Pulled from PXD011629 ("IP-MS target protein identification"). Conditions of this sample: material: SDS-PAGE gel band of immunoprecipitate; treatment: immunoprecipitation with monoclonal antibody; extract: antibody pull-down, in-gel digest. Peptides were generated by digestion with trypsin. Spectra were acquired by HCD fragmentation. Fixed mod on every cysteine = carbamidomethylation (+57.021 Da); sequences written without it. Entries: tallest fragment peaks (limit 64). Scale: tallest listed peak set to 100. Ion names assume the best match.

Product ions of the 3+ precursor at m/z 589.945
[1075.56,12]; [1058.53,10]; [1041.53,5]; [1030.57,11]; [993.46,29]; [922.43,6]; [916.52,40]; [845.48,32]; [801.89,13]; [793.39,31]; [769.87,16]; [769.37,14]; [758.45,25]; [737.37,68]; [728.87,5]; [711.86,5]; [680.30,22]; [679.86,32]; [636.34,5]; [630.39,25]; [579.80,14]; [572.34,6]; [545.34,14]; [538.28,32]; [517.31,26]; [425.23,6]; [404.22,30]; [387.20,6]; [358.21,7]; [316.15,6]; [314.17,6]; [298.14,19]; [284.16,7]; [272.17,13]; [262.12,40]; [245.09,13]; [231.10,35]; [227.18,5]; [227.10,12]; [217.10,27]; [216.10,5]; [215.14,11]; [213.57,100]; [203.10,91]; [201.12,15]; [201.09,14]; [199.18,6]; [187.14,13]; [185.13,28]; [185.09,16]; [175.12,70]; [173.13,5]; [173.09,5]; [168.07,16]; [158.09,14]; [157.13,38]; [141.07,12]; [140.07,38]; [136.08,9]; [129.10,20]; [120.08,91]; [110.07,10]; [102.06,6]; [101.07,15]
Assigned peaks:
102.06  E immonium
120.08  F immonium
158.09  y1-NH3
175.12  y1
203.10  a2
231.10  b2
298.14  internal-DSL-H2O
316.15  internal-DSL
425.23  y6^2+
538.28  y8^2+
679.86  y11-CH4SO^2+
711.86  y11^2+
737.37  y12-CH4SO^2+
769.37  y12^2+
769.87  y12^2+ isotope
1058.53  y8-NH3
1075.56  y8
Candidate sequences:
1. TEDSLM(ox)PEEEFLRR | 0.90
Mods: oxidation on M6 | Chemical formula: C74H118N20O28S | Intensity explained: 38% | Backbone bonds with an ion: 5 of 13 | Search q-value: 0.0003 | Protein: Splicing factor 3A subunit 1 (SF3A1, Q15459) | Residues: 687-700 | Taxon: Homo sapiens | Observed mass: 1766.813 Da | Order taken from the database: T1-E2, S4-M6, P7-E8, E9-R13